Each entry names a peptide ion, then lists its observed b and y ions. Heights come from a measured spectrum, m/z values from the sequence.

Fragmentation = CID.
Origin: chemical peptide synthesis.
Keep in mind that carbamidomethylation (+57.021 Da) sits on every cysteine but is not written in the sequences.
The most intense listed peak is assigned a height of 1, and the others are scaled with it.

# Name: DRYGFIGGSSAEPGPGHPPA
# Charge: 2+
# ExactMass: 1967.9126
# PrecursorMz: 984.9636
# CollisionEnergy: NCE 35
# M/Z  Abund  Ion
284.160  0.150  y3
421.219  0.020  y4
575.294  0.060  y6
632.315  0.010  y7
639.289  0.020  b5
729.368  0.600  y8
752.373  0.060  b6
774.857  0.010  b16²⁺
809.394  0.030  b7
843.387  0.680  b17²⁺
858.410  0.020  y9
866.416  0.020  b8
891.913  0.250  b18²⁺
927.450  0.730  y19²⁺
929.448  0.030  y10
940.440  0.050  b19²⁺
953.448  0.050  b9
1016.480  0.020  y11
1040.480  0.020  b10
1103.512  0.010  y12
1111.517  0.090  b11
1160.533  0.020  y13
1217.555  0.070  y14
1240.559  1.000  b12
1330.639  0.030  y15
1337.612  0.020  b13
1394.634  0.100  b14
1548.708  0.100  b16
1685.767  0.900  b17
1697.792  0.010  y18

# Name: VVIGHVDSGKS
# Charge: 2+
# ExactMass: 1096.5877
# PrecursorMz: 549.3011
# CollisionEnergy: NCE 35
# M/Z  Abund  Ion
199.144  0.190  b2
234.145  0.040  y2
291.166  0.030  y3
312.228  0.040  b3
360.706  0.040  b7²⁺
365.180  0.100  y7²⁺
369.250  0.020  b4
378.198  0.380  y4
393.691  0.070  y8²⁺
450.233  1.000  y9²⁺
493.225  0.130  y5
496.780  0.490  b10²⁺
499.767  0.140  y10²⁺
506.309  0.200  b5
592.294  0.110  y6
605.377  0.110  b6
720.404  0.530  b7
729.353  0.140  y7
786.374  0.420  y8
807.436  0.080  b8
864.457  0.280  b9
899.458  0.550  y9
992.552  0.020  b10

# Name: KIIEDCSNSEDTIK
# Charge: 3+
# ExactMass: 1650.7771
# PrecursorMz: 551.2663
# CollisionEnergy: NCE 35
# M/Z  Abund  Ion
242.186  0.086  b2
242.660  0.057  b4²⁺
260.197  0.057  y2
300.174  0.029  b5²⁺
346.677  0.171  y6²⁺
355.270  0.486  b3
361.245  0.086  y3
380.189  0.229  b6²⁺
403.698  0.257  y7²⁺
423.705  0.143  b7²⁺
447.214  0.143  y8²⁺
476.271  0.286  y4
480.726  0.486  b8²⁺
484.313  0.400  b4
524.242  0.657  b9²⁺
527.229  0.200  y9²⁺
584.743  0.229  y10²⁺
588.764  0.086  b10²⁺
599.340  0.314  b5
605.314  0.514  y5
646.277  0.114  b11²⁺
649.264  0.314  y11²⁺
692.346  1.000  y6
696.801  0.343  b12²⁺
705.806  0.171  y12²⁺
753.343  0.457  b13²⁺
759.371  0.371  b6
762.348  0.086  y13²⁺
806.389  0.457  y7
846.403  0.257  b7
893.421  0.171  y8
960.445  0.114  b8

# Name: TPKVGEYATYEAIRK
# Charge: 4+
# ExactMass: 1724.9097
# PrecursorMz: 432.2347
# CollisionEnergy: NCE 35
# M/Z  Abund  Ion
199.108  0.020  b2
244.171  0.080  y4²⁺
306.671  0.060  b6²⁺
308.692  0.020  y5²⁺
317.847  0.030  y8³⁺
372.201  0.150  y9³⁺
388.203  0.150  b7²⁺
390.224  0.110  y6²⁺
415.215  0.110  y10³⁺
416.298  0.030  y3
423.721  0.310  b8²⁺
426.271  0.040  b4
440.748  0.160  y7²⁺
467.245  0.060  y12³⁺
474.245  0.020  b9²⁺
476.267  0.490  y8²⁺
483.293  0.020  b5
487.335  0.040  y4
509.944  0.150  y13³⁺
527.275  0.020  b14³⁺
542.295  1.000  y14³⁺
557.798  0.200  y9²⁺
612.335  0.100  b6
616.378  0.050  y5
620.298  0.020  b11²⁺
622.320  0.020  y10²⁺
650.830  0.020  y11²⁺
700.364  0.080  y12²⁺
775.398  0.030  b7
779.441  0.010  y6

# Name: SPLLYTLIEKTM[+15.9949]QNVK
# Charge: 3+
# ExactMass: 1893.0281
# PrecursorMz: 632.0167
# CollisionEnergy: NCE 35
# M/Z  Abund  Ion
185.092  0.020  b2
298.176  0.140  b3
360.224  0.010  y3
368.687  0.010  y6²⁺
411.260  0.130  b4
432.734  0.040  y7²⁺
488.283  0.040  y4
497.255  0.070  y8²⁺
553.797  0.180  y9²⁺
574.324  0.090  b5
579.842  0.020  b10²⁺
610.339  0.260  y10²⁺
660.863  0.240  y11²⁺
675.371  0.030  b6
703.884  0.020  b12²⁺
736.366  0.060  y6
742.395  1.000  y12²⁺
767.913  0.030  b13²⁺
788.455  0.030  b7
798.937  0.550  y13²⁺
824.934  0.020  b14²⁺
855.479  0.820  y14²⁺
864.461  0.050  y7
874.469  0.040  b15²⁺
901.539  0.020  b8
904.005  0.020  y15²⁺
993.503  0.020  y8
1030.582  0.010  b9